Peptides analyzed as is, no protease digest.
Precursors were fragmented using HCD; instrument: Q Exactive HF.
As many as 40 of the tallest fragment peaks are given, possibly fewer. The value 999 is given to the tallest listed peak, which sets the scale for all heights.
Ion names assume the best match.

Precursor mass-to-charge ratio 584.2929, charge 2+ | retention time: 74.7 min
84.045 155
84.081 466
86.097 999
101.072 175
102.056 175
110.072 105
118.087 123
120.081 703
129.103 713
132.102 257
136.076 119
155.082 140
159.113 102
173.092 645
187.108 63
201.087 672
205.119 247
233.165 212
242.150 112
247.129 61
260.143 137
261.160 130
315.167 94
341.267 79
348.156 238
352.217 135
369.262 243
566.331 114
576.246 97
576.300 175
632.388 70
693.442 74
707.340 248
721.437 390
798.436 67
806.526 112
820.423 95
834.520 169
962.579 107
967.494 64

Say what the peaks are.
m/z 132.102: y1
m/z 247.129: y2
m/z 576.300: y5
m/z 707.340: y6
m/z 820.423: y7
m/z 967.494: y8
m/z 201.087: b2
m/z 348.156: b3
m/z 173.092: a2
m/z 233.165: int. FL-CO
m/z 260.143: int. MK
m/z 261.160: int. FL
m/z 84.045: imm E-H2O
m/z 84.081: imm K-NH3
m/z 86.097: imm L/I
m/z 102.056: imm E
m/z 120.081: imm F

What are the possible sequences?
AEFLMKNSDL (confidence 99%)
Another precursor seems to contribute: RVLPPSALQSV/2 at m/z 583.85, with y1 118.087, y2 205.119, b3 369.262, b7 721.437, y8 798.436, b8 834.520, b9 962.579